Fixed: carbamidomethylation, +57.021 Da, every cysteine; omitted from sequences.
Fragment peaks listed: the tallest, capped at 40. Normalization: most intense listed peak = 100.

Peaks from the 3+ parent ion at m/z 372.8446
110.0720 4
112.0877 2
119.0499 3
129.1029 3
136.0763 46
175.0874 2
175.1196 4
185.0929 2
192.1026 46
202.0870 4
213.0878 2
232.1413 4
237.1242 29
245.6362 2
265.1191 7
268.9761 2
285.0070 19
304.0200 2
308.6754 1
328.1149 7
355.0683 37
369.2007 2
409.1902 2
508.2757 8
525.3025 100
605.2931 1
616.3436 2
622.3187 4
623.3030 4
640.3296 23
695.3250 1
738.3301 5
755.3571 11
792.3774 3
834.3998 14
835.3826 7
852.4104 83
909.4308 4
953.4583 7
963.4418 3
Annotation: 175.1196 y1 +R, 232.1413 y2 +G, 525.3025 y4 +HR, 640.3296 y5 +D, 755.3571 y6 +D, 852.4104 y7 +P, 953.4583 y8 +T, 265.1191 b2 +YT, 508.2757 y4-NH3, 622.3187 y5-H2O, 623.3030 y5-NH3, 738.3301 y6-NH3, 834.3998 y7-H2O, 835.3826 y7-NH3, 237.1242 a2, 185.0929 internal PD-CO, 213.0878 internal PD, 328.1149 internal PDD, 110.0720 imm H, 112.0877 imm R-NH3, 136.0763 imm Y
Putative peptide: YTPDDHRGR
Probability: 99%
Mods: none
Elemental formula: C46H69N17O16
Precursor mass error: +1.0 ppm
Explained intensity: 73%
Cleavages seen: 7 of 8
From protein: BCLAF1 and THRAP3 family member 3 (Bclaf3, A2AG58)
Protein positions: 138-146
Order taken from the database: H6-R7

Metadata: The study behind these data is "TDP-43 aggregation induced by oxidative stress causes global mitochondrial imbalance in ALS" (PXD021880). The sample was taken from Mus musculus. The digesting enzyme was trypsin. The instrument was Q Exactive HF. Note that fragments of known charge are reported as if singly charged.